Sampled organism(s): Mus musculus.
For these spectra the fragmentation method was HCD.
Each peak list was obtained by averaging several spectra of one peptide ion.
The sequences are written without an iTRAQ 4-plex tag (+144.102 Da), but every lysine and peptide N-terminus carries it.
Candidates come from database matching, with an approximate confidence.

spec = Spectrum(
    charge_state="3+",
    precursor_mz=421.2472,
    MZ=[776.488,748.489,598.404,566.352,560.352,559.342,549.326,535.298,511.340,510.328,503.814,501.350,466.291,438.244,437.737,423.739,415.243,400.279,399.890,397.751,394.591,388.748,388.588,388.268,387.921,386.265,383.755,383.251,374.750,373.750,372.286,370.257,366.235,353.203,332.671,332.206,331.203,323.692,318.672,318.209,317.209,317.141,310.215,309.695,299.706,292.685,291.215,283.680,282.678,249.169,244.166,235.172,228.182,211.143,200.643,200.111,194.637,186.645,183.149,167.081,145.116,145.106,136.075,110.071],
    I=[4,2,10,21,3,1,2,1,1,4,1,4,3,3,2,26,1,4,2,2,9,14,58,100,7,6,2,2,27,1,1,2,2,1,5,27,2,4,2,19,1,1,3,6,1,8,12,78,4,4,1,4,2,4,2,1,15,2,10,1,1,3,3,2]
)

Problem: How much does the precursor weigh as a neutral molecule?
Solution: M = (m/z − 1.00728) × 3 = 1260.720 Da.

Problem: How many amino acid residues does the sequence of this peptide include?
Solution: Residue count: 8.

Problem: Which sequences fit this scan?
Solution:
- RVPS(+79.97)PLPK | 99%

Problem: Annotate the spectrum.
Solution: 291.215 = y1 +K, 388.268 = y2 +P, 194.637 = y2++, 501.350 = y3 +L, 598.404 = y4 +P, 299.706 = y4++, 400.279 = b2 +RV, 200.643 = b2++, 249.169 = b3++ +P, 332.671 = b4++ +S(+79.97), 437.737 = b6++ +PL, 370.257 = y2-H2O, 383.251 = b2-NH3, 566.352 = b4-H3PO4, 283.680 = b4-H3PO4++, 332.206 = b5-H3PO4++, 776.488 = b6-H3PO4, 388.748 = b6-H3PO4++, 372.286 = a2, 388.588 = precursor-H3PO4+++, 415.243 = precursor-H2O+++, 183.149 = internal PL-CO, 211.143 = internal PL, 145.106 = cleaved tag

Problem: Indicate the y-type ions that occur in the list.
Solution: y1, y2, y3 and y4.

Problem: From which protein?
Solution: Ubiquitin-associated domain-containing protein 1 (Ubac1, Q8VDI7), residues 95 to 102.